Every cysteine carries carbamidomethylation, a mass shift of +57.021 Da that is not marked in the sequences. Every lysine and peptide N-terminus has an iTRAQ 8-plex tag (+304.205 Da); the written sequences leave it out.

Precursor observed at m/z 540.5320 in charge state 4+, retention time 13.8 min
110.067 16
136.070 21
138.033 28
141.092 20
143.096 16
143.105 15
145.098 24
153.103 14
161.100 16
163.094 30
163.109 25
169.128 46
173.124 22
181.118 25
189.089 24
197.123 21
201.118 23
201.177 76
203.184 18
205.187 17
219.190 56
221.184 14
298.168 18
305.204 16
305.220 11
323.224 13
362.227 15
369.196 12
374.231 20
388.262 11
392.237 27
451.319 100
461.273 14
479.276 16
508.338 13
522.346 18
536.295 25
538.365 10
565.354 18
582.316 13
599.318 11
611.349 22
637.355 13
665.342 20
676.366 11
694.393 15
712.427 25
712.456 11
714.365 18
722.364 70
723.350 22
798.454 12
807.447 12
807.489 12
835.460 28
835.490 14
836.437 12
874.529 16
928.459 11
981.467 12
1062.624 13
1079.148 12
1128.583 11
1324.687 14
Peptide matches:
#1 SSGEGLPVTVSDDCK (prob. 99%)
Calculated monoisotopic mass: 2158.1037 Da
Mass error: -2.2 ppm
Share of listed intensity explained: 21%
Taxon: Arachis hypogaea
Fragment annotation: 451.32 [y1]; 611.35 [y2]; 1324.69 [y9]; 479.28 [b2]; 536.30 [b3]; 665.34 [b4]; 722.36 [b5]; 461.27 [b2-H2O]

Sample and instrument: This sample is of Arachis hypogaea origin. Sample details: run type: fraction series; material: shell; extract: high-pH reversed-phase peptide fraction; itraq channels: mixed treatment conditions. For digestion, trypsin was used. The instrument in this experiment was TripleTOF 5600.